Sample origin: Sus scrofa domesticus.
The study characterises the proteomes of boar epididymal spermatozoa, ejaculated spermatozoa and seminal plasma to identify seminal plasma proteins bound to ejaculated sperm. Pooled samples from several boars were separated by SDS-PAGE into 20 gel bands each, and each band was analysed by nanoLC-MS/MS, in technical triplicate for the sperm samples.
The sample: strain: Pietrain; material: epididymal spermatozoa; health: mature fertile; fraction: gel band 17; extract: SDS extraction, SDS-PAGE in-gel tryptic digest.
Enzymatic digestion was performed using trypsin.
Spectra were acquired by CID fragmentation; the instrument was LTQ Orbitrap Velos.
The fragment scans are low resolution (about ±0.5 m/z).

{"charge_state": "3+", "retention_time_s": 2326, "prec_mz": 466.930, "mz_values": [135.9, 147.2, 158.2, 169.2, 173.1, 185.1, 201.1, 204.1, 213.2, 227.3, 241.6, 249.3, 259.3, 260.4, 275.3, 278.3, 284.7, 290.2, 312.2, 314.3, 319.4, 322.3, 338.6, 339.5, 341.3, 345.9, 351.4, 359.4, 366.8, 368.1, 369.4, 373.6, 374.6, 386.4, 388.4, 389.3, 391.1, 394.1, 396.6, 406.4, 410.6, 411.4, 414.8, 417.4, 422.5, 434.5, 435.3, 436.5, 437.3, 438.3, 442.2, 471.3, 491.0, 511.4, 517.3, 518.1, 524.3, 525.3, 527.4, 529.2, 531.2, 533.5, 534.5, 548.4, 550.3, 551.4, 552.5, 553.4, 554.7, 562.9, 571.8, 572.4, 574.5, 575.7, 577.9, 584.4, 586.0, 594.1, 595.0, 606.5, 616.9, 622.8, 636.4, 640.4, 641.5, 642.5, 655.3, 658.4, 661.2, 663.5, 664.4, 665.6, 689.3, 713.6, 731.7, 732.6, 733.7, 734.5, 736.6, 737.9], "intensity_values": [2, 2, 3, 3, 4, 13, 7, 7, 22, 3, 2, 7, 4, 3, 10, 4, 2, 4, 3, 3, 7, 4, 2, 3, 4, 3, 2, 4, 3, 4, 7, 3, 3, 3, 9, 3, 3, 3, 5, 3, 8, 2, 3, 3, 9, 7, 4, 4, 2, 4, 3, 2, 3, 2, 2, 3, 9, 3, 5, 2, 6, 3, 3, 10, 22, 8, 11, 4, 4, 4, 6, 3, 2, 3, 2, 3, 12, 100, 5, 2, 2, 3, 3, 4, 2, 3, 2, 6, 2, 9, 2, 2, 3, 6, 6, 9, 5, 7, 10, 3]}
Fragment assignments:
594.1  y10++
550.3  y4+
213.2  b2+
275.3  y2+
736.6  b7+
663.5  y5+
551.4  y4+ M+1
734.5  y6+
664.4  y5+ M+1
147.2  y1+
Possible identities: {"VIPVQQAIQM[Oxidation]QK": "95%"}
Modified residues: oxidation on M10
Chemical formula: C61H107N17O18S
Intensity explained: 34%
Bonds covered: 6 of 11
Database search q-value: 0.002
Neutral mass: 1397.768 Da
Residues whose order the peaks leave open: V1-I2, P3-Q6, Q9-M10